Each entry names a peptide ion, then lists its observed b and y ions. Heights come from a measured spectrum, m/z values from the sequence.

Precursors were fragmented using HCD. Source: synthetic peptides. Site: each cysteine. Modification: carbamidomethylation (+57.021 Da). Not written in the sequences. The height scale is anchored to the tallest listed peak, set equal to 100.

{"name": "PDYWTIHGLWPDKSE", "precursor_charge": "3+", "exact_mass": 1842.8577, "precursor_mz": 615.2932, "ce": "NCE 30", "mz_array": [575.267,213.087,485.725,816.396,761.346,874.430,148.060,235.092,376.150,873.910,931.452,534.759,542.267,457.214,363.187,635.306,1083.526,734.865,1068.511,1269.605,663.277,288.137,641.825,970.442,381.177,478.214,562.230], "intensity_array": [100,79,50,48,40,40,38,38,31,31,31,25,25,23,21,21,19,17,17,17,15,12,10,10,8,8,6], "ann": ["y_5","b_2","b_8^2","y_13^2","y_6","y_7","y_1","y_2","b_3","y_14^2","y_8","y_9^2","b_9^2","b_7^2","y_3","b_10^2","b_9","y_12^2","y_9","b_10","b_5","y_5^2","y_11^2","b_8","y_6^2","y_4","b_4"]}

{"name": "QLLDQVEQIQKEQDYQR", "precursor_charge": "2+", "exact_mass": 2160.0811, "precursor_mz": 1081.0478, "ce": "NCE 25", "mz_array": [466.241,846.421,1094.522,1464.708,966.464,1207.607,838.369,1335.665,709.326,960.477,1067.573,826.430,470.261,1695.855,175.119,697.388,903.935,242.150,581.268,1563.776,1691.835,1452.769,355.234,303.178,598.320,1195.632,668.336,954.489,782.392], "intensity_array": [100,91,78,54,44,43,40,40,33,33,28,25,23,22,21,21,20,15,15,15,15,14,12,11,11,11,9,9,8], "ann": ["y_3","y_13^2","y_8","y_11","y_7","y_9","y_6","y_10","y_5","y_15^2","b_9","b_7","b_4","b_14","y_1","b_6","y_14^2","b_2","y_4","y_12","y_13","b_12","b_3","y_2","b_5","b_10","y_10^2","b_8","y_12^2"]}

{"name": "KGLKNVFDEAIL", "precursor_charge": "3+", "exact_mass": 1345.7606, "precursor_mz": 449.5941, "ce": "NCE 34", "mz_array": [132.102,451.758,1102.589,640.414,186.124,427.303,245.186,299.208,902.509,516.280,787.482,1031.552,541.346,551.798,320.711,394.245], "intensity_array": [100,12,12,9,8,7,6,6,6,5,5,5,3,3,2,2], "ann": ["y_1","b_8^2","b_10","b_6","b_2","b_4","y_2","b_3","b_8","b_9^2","b_7","b_9","b_5","b_10^2","b_6^2","b_7^2"]}

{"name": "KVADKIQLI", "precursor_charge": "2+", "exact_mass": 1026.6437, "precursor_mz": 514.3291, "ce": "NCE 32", "mz_array": [800.488,783.472,245.186,899.556,414.235,448.782,132.102,228.171,542.330,729.451,392.240,299.208,373.245,614.424,896.556,486.329,328.211], "intensity_array": [100,43,41,41,36,30,23,20,18,16,14,9,9,9,9,5,2], "ann": ["y_7","b_7","y_2","y_8","b_4","b_8^2","y_1","b_2","b_5","y_6","b_7^2","b_3","y_3","y_5","b_8","y_4","b_6^2"]}

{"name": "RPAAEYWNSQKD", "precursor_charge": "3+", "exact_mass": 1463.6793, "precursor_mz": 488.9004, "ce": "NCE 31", "mz_array": [525.278,688.341,591.273,477.230,262.140,396.235,777.353,874.421,325.198,134.045,254.161,390.198,437.714,263.143,494.735,389.180,940.416,239.119,344.674,470.712,538.251,666.328,988.464], "intensity_array": [100,86,47,28,27,21,16,9,7,6,6,6,6,5,4,3,3,2,2,2,2,2,2], "ann": ["b_5","b_6","y_5","y_4","y_2","b_4","y_6","b_7","b_3","y_1","b_2","y_3","b_7^2","b_5^2","b_8^2","y_6^2","y_7","y_4^2","b_6^2","y_7^2","b_9^2","b_11^2","b_8"]}

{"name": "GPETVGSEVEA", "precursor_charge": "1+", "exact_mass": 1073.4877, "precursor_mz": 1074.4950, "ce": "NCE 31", "mz_array": [284.124,385.172,484.240,757.336,856.405,155.081,628.294,985.447], "intensity_array": [100,98,56,53,49,33,33,33], "ann": ["b_3","b_4","b_5","b_8","b_9","b_2","b_7","b_10"]}